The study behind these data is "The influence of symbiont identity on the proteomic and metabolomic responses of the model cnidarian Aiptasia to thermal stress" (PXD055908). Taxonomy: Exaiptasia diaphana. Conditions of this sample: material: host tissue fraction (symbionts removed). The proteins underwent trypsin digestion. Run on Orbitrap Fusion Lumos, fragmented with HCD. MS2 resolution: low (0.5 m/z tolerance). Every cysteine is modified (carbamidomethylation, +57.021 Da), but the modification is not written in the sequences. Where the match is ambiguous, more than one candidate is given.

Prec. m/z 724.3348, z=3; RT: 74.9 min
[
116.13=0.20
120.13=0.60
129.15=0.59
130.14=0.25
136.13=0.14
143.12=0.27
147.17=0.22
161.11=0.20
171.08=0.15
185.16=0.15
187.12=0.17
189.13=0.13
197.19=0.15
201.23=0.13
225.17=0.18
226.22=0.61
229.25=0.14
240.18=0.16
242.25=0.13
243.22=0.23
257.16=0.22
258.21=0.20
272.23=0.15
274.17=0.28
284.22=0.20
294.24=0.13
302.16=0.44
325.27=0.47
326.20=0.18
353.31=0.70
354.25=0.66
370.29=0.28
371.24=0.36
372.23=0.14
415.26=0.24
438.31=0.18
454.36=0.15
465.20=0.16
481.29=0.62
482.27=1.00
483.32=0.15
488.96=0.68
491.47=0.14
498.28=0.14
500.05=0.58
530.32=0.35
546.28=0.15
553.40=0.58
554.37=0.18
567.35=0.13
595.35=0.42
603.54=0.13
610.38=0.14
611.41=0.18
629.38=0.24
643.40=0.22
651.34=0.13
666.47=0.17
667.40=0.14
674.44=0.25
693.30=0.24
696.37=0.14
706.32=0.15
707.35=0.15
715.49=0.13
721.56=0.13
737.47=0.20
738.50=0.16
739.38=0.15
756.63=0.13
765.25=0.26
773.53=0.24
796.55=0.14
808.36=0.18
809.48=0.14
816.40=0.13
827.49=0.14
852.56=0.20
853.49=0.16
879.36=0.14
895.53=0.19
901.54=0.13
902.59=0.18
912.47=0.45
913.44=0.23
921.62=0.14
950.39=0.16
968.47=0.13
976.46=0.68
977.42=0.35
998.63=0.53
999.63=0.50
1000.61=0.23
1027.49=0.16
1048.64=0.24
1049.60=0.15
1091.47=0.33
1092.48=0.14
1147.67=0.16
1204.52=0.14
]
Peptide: DWLDIPQVLDPADM[+15.9949]CNPR
Match probability: 0.99
Other candidates: none found
Formula: C93H143N25O31S2; Precursor error: +0.1 ppm; Share of listed intensity explained: 19%; Protein match: Calponin-homology (CH) domain-containing protein (A0A913WYH0); Taxon: Exaiptasia diaphana; Order not shown by the fragments: D1-W2, P6-V8, M14-N16, P17-R18
Fragment assignments: 272.23 y2, 284.22 b2-H2O, 302.16 b2, 415.26 b3, 488.96 y8^2, 530.32 b4, 546.28 y4 or y9^2, 643.40 b5, 693.30 y5, 808.36 y6, 879.36 y7, 950.39 b16^2 or b8-NH3, 976.46 y8, 977.42 y8 isotope, 1091.47 y9, 1092.48 y9 isotope, 1204.52 y10